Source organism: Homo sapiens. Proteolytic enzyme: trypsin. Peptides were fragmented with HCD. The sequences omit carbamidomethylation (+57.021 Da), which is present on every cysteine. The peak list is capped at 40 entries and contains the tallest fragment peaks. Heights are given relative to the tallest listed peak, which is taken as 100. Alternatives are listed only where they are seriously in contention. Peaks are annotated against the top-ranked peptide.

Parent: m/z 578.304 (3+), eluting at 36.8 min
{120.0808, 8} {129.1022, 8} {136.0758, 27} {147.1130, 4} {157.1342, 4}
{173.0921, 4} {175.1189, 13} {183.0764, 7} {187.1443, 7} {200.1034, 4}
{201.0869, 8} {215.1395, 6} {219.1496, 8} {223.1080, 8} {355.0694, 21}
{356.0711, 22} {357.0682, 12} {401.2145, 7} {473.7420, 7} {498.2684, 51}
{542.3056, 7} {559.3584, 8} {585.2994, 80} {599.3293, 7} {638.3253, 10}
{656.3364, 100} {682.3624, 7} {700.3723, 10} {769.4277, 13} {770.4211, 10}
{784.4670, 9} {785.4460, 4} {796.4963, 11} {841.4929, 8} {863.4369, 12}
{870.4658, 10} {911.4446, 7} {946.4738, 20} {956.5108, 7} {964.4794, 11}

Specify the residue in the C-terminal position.
Arginine, written R.

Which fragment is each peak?
136.0758 Y immonium, 175.1189 y1, 187.1443 int(TI-28), 215.1395 int(TI), 401.2145 y3, 473.7420 b9-18(2+), 498.2684 y4, 542.3056 b5, 585.2994 y5, 599.3293 b6, 638.3253 y6-18, 656.3364 y6, 682.3624 b7-18, 700.3723 b7, 769.4277 y7, 863.4369 b8, 870.4658 y8, 946.4738 b9-18, 964.4794 b9

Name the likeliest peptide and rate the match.
SRGQLGTYTIASPPER
How sure: secure, 99%
Competing matches: none in contention

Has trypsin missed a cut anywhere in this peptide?
The number of missed sites is 1: after R2.

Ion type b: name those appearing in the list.
b5, b6, b7, b8 and b9.

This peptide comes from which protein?
Dedicator of cytokinesis protein 7 (DOCK7, Q96N67), residues 1414 to 1429.